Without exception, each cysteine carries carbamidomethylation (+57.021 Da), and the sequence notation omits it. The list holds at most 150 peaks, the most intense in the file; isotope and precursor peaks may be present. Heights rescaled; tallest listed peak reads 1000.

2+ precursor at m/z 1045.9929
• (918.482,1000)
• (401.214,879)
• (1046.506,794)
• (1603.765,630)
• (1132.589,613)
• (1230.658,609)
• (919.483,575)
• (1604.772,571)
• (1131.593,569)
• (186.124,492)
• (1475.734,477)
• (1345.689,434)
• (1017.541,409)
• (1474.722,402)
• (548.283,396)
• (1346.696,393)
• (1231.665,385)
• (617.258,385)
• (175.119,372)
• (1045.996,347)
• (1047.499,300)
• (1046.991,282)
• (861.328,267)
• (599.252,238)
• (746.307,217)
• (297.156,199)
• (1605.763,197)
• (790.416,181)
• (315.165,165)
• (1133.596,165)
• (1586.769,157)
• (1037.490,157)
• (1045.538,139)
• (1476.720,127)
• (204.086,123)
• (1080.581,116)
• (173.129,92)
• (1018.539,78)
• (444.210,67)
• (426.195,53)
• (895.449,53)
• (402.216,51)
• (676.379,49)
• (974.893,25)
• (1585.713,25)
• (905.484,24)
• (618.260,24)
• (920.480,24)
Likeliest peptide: [Acetyl]-MEGKEEDVNVGANKFPER (0.99)
Modifications: acetylation on the N-terminus
Precursor mass error: -1.3 ppm
Intensity explained: 91%
Protein: Probable aquaporin PIP1-5 (PIP1-5, Q8LAA6)
Species: Arabidopsis thaliana
Fragment matches:
175.12  y1
186.12  internal GK
297.16  internal EGK-H2O
315.17  internal EGK
401.21  y3
402.22  y3 isotope
444.21  internal EGKE
548.28  y4
599.25  b5-H2O
617.26  b5
618.26  b5 isotope
676.38  y5
746.31  b6
790.42  y6
861.33  b7
918.48  y8
919.48  y8 isotope
920.48  y8 2nd isotope
1017.54  y9
1018.54  y9 isotope
1037.49  precursor-NH3++
1046.00  precursor++
1046.51  precursor++ isotope
1131.59  y10
1132.59  y10 isotope
1133.60  y10 2nd isotope
1230.66  y11
1231.67  y11 isotope
1345.69  y12
1346.70  y12 isotope
1474.72  y13
1475.73  y13 isotope
1586.77  y14-NH3
1603.77  y14
1604.77  y14 isotope
1605.76  y14 2nd isotope

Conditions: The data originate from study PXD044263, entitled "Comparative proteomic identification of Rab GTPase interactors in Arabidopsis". In terms of species, the sample is from Arabidopsis thaliana. Recorded for this sample: strain: Col-0; material: roots; treatment: naphthyl acetic acid; dose: 5 µM; time: 3 days after treatment (17 days growth); medium: 0.3x Murashige and Skoog, 1% sucrose, liquid; extract: anti-GFP co-immunoprecipitation of crosslinked microsomes. Proteins were subjected to digestion with trypsin. The mass spectrometer was Q Exactive.